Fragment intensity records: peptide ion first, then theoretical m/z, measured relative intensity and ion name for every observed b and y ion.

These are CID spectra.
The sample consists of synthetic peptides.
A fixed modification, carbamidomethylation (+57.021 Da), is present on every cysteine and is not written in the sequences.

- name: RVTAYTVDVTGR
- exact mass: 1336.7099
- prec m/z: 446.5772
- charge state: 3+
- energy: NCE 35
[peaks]
[128.592,1] (b2++)|[167.098,1] (y3++)|[175.119,1] (y1)|[179.116,1] (b3++)|[216.632,2] (y4++)|[232.140,13] (y2)
[256.177,1] (b2)|[274.145,7] (y5++)|[296.166,1] (b5++)|[323.680,19] (y6++)|[333.188,38] (y3)|[346.690,11] (b6++)
[357.224,2] (b3)|[374.203,12] (y7++)|[396.224,54] (b7++)|[428.262,11] (b4)|[432.257,24] (y4)|[453.738,12] (b8++)
[455.735,1] (y8++)|[503.272,52] (b9++)|[547.283,100] (y5)|[553.796,42] (b10++)|[582.306,1] (b11++)|[591.312,10] (y11++)
[591.325,10] (b5)|[646.352,8] (y6)|[692.373,27] (b6)|[747.400,1] (y7)|[791.441,6] (b7)|[906.468,7] (b8)
[1005.536,1] (b9)

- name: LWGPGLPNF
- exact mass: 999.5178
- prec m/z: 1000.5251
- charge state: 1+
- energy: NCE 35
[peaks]
[280.129,1] (y2)|[300.171,1] (b2)|[357.192,1] (b3)|[377.182,21] (y3)|[454.245,1] (b4)|[490.266,2] (y4)
[511.266,4] (b5)|[547.287,1] (y5)|[624.350,100] (b6)|[644.340,38] (y6)|[701.362,66] (y7)|[721.403,1] (b7)
[835.446,7] (b8)|[887.441,2] (y8)

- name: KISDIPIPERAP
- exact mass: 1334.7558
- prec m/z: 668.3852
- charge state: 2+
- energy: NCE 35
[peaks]
[187.108,1] (y2)|[242.186,2] (b2)|[329.218,2] (b3)|[343.209,4] (y3)|[384.237,1] (b7++)|[390.224,1] (y7++)
[444.245,10] (b4)|[472.251,2] (y4)|[497.284,1] (b9++)|[504.280,2] (y9++)|[557.329,35] (b5)|[569.304,30] (y5)
[575.335,7] (b10++)|[604.338,7] (y11++)|[610.854,22] (b11++)|[654.382,9] (b6)|[682.388,3] (y6)|[767.466,17] (b7)
[779.441,100] (y7)|[864.519,2] (b8)|[892.525,20] (y8)|[993.562,3] (b9)|[1007.552,3] (y9)|[1094.584,16] (y10)
[1149.663,1] (b10)|[1207.668,10] (y11)|[1220.700,2] (b11)

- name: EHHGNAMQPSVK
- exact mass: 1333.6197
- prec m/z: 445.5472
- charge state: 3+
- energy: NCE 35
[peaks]
[134.058,1] (b2++)|[147.113,6] (y1)|[167.110,1] (y3++)|[215.637,7] (y4++)|[231.098,1] (b4++)|[246.181,4] (y2)
[267.109,3] (b2)|[288.120,3] (b5++)|[323.638,8] (b6++)|[333.213,5] (y3)|[345.186,4] (y6++)|[380.705,26] (y7++)
[389.158,33] (b7++)|[404.168,10] (b3)|[430.266,100] (y4)|[453.188,13] (b8++)|[461.189,2] (b4)|[466.237,3] (y9++)
[501.714,4] (b9++)|[534.766,7] (y10++)|[545.230,20] (b10++)|[558.325,36] (y5)|[575.232,46] (b5)|[594.764,17] (b11++)
[603.296,15] (y11++)|[646.269,4] (b6)|[689.365,7] (y6)|[760.402,5] (y7)|[777.310,2] (b7)|[874.445,1] (y8)
[905.368,1] (b8)|[931.467,1] (y9)|[1002.421,1] (b9)